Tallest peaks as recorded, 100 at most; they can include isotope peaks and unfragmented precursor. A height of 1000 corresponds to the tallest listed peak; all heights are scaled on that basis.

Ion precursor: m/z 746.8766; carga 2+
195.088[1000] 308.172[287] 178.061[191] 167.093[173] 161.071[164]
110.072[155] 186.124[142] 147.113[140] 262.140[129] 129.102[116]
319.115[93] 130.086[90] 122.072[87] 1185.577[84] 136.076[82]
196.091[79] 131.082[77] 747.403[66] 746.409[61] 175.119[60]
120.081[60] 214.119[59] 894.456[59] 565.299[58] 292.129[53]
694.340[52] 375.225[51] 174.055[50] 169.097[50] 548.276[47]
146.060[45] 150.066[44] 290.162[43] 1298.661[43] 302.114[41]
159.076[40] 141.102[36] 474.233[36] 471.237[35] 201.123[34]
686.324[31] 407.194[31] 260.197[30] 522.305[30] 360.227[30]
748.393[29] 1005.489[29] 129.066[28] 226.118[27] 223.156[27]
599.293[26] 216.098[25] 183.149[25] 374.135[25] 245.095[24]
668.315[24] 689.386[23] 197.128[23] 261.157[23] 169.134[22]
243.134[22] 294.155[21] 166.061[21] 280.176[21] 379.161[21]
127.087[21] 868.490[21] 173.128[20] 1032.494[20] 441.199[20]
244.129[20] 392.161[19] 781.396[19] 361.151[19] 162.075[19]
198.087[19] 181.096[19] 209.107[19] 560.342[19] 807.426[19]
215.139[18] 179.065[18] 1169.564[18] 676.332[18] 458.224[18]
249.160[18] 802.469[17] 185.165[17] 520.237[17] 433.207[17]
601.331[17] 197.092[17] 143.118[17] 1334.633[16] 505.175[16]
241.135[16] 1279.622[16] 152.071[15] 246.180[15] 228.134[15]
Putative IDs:
1. GHIYQSIEW[Trp->Kynurenin]LDK	90%
Formula: C68H101N17O21; Monoisotopic mass: 1491.7358 Da; Mass error: +1.9 ppm; Matched intensity: 59%; Cleavages seen: 10 of 11; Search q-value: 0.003; Measured neutral mass: 1491.739 Da
Marked peaks: immonium H = 110.072; y1-H2O = 129.102; y1-NH3 = 130.086; immonium Y = 136.076; y1 = 147.113; a2 = 167.093; int(SI-CO) = 173.128; b2 = 195.088; b2 isotope = 196.091; int(QS-H2O) = 198.087; int(SI) = 201.123; int(IE-CO) = 215.139; int(QS) = 216.098; int(IE) = 243.134; y2-H2O = 244.129; y2 = 262.140; a3 = 280.176; b3-H2O = 290.162; int(YQ) = 292.129; b3 = 308.172; int(YQS-H2O) = 361.151; y3 = 375.225; int(YQS) = 379.161; int(IEW[Trp->Kynurenin]) = 433.207; int(QSIE) = 458.224; b4 = 471.237; int(SIEW[Trp->Kynurenin]) = 520.237; y4-NH3 = 548.276; y4 = 565.299; b5 = 599.293; b6-H2O = 668.315; y5-H2O = 676.332; b6 = 686.324; y5 = 694.340; b7-H2O = 781.396; y6 = 807.426; y7 = 894.456; y8-NH3 = 1005.489; y9 = 1185.577; y10 = 1298.661

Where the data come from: The study covers Spodoptera frugiperda and Trichoplusia ni. Sample conditions: strain: Sf21; material: cells; extract: tryptic peptides, high pH reversed-phase prefractionated; method: MaxQuant Andromeda peak list, HCD FTMS. enzyme=trypsin. Where isotope peaks gave a fragment's charge, it was converted to its singly charged m/z.